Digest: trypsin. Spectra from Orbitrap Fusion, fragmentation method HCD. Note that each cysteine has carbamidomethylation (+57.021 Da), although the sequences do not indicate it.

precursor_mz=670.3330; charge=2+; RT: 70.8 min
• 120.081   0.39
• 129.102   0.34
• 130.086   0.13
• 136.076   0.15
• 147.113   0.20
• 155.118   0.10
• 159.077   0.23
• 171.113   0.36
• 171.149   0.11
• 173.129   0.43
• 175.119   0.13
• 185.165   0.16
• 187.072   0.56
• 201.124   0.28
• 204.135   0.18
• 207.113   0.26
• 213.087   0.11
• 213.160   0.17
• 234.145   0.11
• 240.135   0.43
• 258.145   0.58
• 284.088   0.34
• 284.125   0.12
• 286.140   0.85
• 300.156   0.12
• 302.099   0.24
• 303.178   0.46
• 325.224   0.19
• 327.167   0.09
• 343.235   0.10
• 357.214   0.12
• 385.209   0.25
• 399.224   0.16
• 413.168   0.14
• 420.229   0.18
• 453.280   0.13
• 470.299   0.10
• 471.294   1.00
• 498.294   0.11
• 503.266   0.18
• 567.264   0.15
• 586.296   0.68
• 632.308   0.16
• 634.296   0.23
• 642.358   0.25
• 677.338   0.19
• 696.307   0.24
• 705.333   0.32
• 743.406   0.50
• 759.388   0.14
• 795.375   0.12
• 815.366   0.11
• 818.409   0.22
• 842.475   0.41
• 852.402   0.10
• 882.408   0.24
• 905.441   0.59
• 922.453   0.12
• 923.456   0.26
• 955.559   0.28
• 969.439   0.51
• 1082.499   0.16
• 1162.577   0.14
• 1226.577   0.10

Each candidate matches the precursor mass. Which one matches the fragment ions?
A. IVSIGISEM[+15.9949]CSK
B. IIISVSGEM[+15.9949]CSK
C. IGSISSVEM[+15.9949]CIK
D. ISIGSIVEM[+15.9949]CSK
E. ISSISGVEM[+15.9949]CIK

Choice C (IGSISSVEM[+15.9949]CIK).

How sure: 99%
Fragment matches: {"y1": 147.113, "y3": 420.229, "y4": 567.264, "y5": 696.307, "y6": 795.375, "y7": 882.408, "y8": 969.439, "y11": 1226.577, "b2": 171.113, "b3": 258.145, "y1-H2O": 129.102, "y1-NH3": 130.086, "y4-CH4SO": 503.266, "y5-CH4SO": 632.308, "y7-CH4SO": 818.409, "y8-CH4SO": 905.441, "y11-CH4SO": 1162.577, "b3-H2O": 240.135}
Probable co-eluting peptide: GEVVLVTGNPGIGK, charge 2, m/z 670.38; its peaks: b2 187.072, y2 204.135, b3 286.140, b4 385.209, y5 471.294, b5 498.294, y7 642.358, y8 743.406, y9 842.475, y10 955.559